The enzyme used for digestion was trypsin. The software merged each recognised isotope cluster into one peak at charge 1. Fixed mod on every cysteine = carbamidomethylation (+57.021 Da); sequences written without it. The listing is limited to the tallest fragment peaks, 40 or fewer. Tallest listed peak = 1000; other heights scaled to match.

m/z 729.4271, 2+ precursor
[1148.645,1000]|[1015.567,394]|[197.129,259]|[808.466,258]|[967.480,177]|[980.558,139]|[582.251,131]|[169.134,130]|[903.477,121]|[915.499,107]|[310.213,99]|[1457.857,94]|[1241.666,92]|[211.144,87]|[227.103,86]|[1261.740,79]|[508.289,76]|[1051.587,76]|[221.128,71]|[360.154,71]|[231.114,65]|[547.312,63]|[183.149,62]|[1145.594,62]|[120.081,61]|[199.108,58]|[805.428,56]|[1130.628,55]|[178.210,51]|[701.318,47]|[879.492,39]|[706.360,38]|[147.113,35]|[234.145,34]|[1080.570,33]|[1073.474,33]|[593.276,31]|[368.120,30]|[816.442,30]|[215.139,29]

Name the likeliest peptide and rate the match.
VPLPATAPNHLLSK 0.99

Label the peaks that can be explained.
147.113	y1+ +K
234.145	y2+ +S
808.466	y7+
879.492	y8+ +A
980.558	y9+ +T
1051.587	y10+ +A
1148.645	y11+ +P
1261.740	y12+ +L
197.129	b2+ +VP
310.213	b3+ +L
1130.628	y11-H2O+
547.312	b11-H2O++
169.134	a2+
1457.857	precursor+
183.149	int. PL-CO
211.144	int. PL

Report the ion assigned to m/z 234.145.
mz=234.145; ion=y2+; description=the last 2 residues (SK), charge 1+

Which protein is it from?
Uncharacterized protein LOC113496472 (LOC113496472, A0A7E5VT48, Trichoplusia ni), residues 20 to 33.

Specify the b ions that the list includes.
b2 and b3.